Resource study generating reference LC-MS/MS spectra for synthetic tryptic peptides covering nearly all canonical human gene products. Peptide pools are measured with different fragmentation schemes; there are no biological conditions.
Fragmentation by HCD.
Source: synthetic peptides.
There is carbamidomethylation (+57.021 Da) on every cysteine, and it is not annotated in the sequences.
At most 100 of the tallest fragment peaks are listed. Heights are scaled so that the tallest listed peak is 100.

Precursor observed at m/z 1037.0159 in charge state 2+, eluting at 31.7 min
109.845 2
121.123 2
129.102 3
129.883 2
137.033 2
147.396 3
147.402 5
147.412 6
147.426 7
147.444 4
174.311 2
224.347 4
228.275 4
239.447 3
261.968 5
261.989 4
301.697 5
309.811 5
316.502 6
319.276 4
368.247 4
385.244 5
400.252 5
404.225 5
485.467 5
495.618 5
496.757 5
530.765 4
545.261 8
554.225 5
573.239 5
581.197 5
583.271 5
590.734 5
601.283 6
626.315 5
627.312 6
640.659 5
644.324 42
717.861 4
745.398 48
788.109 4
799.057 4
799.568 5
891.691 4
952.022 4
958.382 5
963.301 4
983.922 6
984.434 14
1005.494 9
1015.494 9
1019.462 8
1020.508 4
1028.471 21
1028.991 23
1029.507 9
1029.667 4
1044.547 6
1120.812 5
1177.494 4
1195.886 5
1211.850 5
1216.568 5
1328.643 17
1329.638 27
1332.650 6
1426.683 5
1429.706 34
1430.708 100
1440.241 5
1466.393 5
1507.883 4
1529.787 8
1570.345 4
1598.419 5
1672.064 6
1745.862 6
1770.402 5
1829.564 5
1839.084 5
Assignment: AKESEVPSSNGEIPPFTQR [high]
PTMs: none
Monoisotopic mass: 2072.0174 Da
Matched intensity: 29%
Bonds covered: 6 of 18
Order taken from the database: A1-E5, S8-N10, G11-I13, P14-F16, T17-R19
Fragment annotation: 404.225 (y3); 545.261 (b5); 626.315 (b6-H2O); 644.324 (b6); 745.398 (y6); 1044.547 (y9); 1328.643 (b13); 1329.638 (b13 iso1); 1332.650 (y12); 1429.706 (y13)